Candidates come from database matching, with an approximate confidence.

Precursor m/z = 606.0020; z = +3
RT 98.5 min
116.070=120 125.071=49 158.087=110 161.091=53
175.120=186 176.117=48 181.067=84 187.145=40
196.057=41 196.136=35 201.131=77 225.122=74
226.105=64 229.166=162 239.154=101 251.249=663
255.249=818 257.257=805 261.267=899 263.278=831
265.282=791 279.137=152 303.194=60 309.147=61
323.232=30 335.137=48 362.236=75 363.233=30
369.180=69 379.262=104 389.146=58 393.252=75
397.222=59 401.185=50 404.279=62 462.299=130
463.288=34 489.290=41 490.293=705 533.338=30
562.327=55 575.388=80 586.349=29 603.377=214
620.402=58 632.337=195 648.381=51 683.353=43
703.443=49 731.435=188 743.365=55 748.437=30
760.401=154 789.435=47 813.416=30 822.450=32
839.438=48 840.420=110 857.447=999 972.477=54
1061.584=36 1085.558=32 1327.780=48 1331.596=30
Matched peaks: 175.120: y1 +R | 632.337: y5 | 760.401: y6 +Q | 857.447: y7 +P | 972.477: y8 +D | 1085.558: y9 +L | 362.236: b1 +[TMTpro]-G | 490.293: b2 +Q | 603.377: b3 +L | 731.435: b4 +Q | 401.185: y3-NH3 | 743.365: y6-NH3 | 839.438: y7-H2O | 840.420: y7-NH3 | 586.349: b3-NH3 | 462.299: a2 | 575.388: a3 | 703.443: a4
What it could be: {"[TMTpro]-GQLQLDPQTLQDR": "near certain, 99%"}
Formula: C71[13C]7H131N21[15N]2O26
Explained intensity: 32%
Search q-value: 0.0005

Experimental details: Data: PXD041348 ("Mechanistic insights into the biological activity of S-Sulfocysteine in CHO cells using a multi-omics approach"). Sample: Cricetulus griseus. Recorded for this sample: run type: fraction series; strain: CHO-K1 GS; material: cells; extract: tryptic peptides, high pH reversed-phase fraction; fraction: fraction 2. The sample was digested using trypsin. Instrument | timsTOF Pro.